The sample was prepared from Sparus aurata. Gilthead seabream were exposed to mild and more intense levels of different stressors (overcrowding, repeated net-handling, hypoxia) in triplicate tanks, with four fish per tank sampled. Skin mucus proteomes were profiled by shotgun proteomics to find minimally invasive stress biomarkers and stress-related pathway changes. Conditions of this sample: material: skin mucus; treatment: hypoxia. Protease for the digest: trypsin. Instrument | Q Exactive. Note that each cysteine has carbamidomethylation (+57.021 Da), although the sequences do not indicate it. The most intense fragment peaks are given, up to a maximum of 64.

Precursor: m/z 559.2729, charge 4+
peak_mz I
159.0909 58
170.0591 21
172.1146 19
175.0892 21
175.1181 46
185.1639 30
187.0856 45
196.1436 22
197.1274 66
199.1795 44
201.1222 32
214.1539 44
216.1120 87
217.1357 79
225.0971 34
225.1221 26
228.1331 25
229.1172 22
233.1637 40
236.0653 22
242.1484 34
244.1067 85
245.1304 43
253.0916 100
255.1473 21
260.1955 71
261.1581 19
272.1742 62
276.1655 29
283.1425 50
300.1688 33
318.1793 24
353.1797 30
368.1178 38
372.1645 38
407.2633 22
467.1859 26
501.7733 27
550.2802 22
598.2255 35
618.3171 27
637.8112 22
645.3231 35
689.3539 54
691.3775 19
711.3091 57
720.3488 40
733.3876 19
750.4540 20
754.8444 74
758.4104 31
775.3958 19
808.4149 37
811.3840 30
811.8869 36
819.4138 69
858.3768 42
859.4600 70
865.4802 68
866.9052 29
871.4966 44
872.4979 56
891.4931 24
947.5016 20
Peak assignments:
216.1120: a2
244.1067: b2
754.8444: y13++
260.1955: y2
159.0909: imm(W)
372.1645: b3
811.8869: y14++ isotope
811.3840: y14++
866.9052: y15-NH3++
637.8112: y11-NH3++
947.5016: y8
Shortlist:
1. GWQIQIGCQTDHLNHGELK - 0.90
Elemental formula: C96H148N30O30S
Theoretical neutral mass: 2233.0698 Da
Precursor error: -3.3 ppm
Explained intensity: 22%
Backbone bonds with an ion: 6 of 18
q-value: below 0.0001
Source protein: Si:ch211-210b2.2 (LOC115569421, A0A671THX7)
Protein positions: 575-593
Species: Sparus aurata
Neutral mass: 2233.062 Da
Likely interfering peptide: DHDVMLFLK/2 at m/z 559.29, with b2 253.0916, b3 368.1178, y3 407.2633, b4 467.1859, b5 598.2255, b6 711.3091, y6 750.4540, b7 858.3768, y7 865.4802